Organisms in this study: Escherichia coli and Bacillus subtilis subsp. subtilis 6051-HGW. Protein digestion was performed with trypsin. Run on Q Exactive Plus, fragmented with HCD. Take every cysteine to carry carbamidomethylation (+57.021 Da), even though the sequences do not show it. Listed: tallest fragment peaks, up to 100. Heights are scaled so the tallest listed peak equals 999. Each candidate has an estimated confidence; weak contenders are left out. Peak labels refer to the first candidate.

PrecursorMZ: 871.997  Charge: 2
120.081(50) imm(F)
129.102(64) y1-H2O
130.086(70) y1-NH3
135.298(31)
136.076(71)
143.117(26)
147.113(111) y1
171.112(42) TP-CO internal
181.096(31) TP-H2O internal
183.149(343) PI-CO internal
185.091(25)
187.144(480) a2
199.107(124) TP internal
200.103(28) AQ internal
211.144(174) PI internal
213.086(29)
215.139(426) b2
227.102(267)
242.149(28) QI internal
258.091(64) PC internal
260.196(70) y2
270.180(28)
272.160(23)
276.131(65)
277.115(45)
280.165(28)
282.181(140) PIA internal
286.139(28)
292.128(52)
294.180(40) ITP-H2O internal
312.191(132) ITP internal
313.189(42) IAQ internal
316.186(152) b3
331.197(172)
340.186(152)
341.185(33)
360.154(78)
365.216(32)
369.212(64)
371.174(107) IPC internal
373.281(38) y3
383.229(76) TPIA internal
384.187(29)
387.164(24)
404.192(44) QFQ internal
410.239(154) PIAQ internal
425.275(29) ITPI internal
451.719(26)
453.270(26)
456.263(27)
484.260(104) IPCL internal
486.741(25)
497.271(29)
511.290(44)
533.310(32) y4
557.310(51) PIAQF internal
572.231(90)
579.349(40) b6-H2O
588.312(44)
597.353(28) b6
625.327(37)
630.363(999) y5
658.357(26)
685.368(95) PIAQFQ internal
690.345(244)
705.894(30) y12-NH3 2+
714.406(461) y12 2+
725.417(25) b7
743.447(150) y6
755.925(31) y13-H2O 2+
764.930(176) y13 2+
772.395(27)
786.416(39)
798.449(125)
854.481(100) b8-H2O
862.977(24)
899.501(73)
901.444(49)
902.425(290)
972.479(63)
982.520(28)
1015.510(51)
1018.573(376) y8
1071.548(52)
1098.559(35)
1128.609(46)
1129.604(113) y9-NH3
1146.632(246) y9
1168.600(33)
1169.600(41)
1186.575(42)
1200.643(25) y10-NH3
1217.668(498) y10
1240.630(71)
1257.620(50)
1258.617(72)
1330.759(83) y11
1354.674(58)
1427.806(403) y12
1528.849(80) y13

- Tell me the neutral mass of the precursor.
  Neutral mass: 1741.979 Da; formula: (m/z − 1.00728) × 2.

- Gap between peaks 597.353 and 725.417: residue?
  The spacing comes out at 128.064. That corresponds to glutamine (Q), residue mass 128.059.

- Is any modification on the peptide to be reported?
  Negative.

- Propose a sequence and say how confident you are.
  TITPIAQFQIPCLIK
Assignment confidence: 0.99
Runners-up: none

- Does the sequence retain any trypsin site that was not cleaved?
  No.